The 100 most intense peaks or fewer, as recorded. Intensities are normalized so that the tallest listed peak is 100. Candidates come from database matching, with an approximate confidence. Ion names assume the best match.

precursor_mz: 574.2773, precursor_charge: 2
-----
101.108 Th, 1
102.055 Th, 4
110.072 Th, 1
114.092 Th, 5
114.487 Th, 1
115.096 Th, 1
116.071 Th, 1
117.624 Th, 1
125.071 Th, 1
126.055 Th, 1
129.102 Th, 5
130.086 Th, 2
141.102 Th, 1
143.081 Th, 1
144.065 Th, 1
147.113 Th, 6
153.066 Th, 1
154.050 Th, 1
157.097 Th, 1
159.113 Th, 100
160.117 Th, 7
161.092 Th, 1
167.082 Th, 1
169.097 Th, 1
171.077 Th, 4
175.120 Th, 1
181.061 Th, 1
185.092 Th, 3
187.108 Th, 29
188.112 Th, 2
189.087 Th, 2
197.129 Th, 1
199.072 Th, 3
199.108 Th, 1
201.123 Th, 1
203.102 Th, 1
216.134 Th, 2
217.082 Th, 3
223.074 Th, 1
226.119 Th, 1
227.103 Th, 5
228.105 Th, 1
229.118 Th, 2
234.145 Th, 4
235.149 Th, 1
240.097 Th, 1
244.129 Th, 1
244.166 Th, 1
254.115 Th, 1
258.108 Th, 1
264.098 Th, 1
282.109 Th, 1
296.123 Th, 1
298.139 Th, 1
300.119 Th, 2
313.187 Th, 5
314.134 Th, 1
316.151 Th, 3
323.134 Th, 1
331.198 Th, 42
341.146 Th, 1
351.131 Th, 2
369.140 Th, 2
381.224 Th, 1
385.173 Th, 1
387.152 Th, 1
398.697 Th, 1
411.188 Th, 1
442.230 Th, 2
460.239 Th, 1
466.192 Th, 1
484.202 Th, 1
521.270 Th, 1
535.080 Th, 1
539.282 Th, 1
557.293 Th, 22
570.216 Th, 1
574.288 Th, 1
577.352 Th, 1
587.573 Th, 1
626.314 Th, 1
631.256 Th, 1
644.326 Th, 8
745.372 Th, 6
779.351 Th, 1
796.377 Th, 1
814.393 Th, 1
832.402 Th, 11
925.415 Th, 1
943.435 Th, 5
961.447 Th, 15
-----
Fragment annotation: K immonium at 101.108 | E immonium at 102.055 | y(1)-H2O at 129.102 | y(1)-NH3 at 130.086 | y(1) at 147.113 | int(SP-CO) at 157.097 | a(2) at 159.113 | a(2)+i at 160.117 | int(ST-CO) at 161.092 | int(SP-H2O) at 167.082 | b(2)-H2O at 169.097 | int(ST-H2O) at 171.077 | int(SP) at 185.092 | b(2) at 187.108 | b(2)+i at 188.112 | int(ST) at 189.087 | int(ES-H2O) at 199.072 | int(PE-CO) at 199.108 | int(VE-CO) at 201.123 | y(2)-H2O at 216.134 | int(ES) at 217.082 | int(PE) at 227.103 | int(PE)+i at 228.105 | int(VE) at 229.118 | y(2) at 234.145 | y(2)+i at 235.149 | int(SPE-H2O) at 296.123 | b(3)-H2O at 298.139 | y(3)-H2O at 313.187 | int(SPE) at 314.134 | b(3) at 316.151 | y(3) at 331.198 | b(4)-H2O at 385.173 | int(SPEP) at 411.188 | y(4)-H2O at 442.230 | y(4) at 460.239 | y(5)-H2O at 539.282 | y(5) at 557.293 | y(6)-H2O at 626.314 | y(6) at 644.326 | y(7) at 745.372 | y(8)-H2O at 814.393 | y(8) at 832.402 | y(9)-H2O at 943.435 | y(9) at 961.447
Proposed peptide: SVESTSPEPSK - 0.99
Chemical formula: C47H78N12O21 | Calculated monoisotopic mass: 1146.5404 Da | Precursor error: -0.3 ppm | Share of listed intensity explained: 90% | Bonds covered: 9 of 10 | From protein: Protein SON (SON, P18583) | Residues the ladder does not order: S1-V2

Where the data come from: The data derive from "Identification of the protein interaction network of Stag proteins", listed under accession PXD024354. The sample was taken from Homo sapiens. The sample: strain: HCT116 RAD21-mAID-mClover OsTIR1; material: chromatin-bound protein immunoprecipitate. Peptides were generated by digestion with trypsin. The instrument in this experiment was Q Exactive. Fragment m/z values are singly charged equivalents where a charge could be assigned, and as recorded otherwise.